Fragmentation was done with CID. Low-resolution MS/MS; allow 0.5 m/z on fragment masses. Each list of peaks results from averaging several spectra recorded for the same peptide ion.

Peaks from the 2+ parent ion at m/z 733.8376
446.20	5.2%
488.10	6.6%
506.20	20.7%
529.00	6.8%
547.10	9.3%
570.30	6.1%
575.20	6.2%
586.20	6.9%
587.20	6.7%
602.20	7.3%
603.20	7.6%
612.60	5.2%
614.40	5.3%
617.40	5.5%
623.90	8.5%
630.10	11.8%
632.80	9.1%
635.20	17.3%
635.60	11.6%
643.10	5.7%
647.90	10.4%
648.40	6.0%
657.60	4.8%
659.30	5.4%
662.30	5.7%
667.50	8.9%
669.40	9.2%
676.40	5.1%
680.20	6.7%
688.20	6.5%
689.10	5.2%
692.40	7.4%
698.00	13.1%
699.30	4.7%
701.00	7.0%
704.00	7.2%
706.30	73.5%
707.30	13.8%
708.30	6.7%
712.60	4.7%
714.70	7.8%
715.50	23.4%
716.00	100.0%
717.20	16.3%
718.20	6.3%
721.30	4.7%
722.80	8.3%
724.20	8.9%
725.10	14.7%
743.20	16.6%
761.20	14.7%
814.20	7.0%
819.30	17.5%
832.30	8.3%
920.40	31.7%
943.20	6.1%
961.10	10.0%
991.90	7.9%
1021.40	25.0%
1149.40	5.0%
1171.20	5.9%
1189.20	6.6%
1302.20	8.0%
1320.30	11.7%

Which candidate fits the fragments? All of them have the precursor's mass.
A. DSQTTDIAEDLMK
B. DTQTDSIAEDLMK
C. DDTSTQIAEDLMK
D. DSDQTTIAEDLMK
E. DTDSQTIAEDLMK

D

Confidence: 99%
Ion assignments: 488.10 (y4-H2O) | 506.20 (y4) | 529.00 (b5-H2O) | 547.10 (b5) | 575.20 (y10^2+) | 623.90 (y11-H2O^2+) | 630.10 (b6-H2O) | 632.80 (y11^2+) | 635.20 (y5) | 676.40 (y12^2+) | 688.20 (y6-H2O) | 706.30 (y6) | 707.30 (y6 13C) | 743.20 (b7-H2O) | 761.20 (b7) | 814.20 (b8-H2O) | 819.30 (y7) | 832.30 (b8) | 920.40 (y8) | 943.20 (b9-H2O) | 1021.40 (y9) | 1149.40 (y10)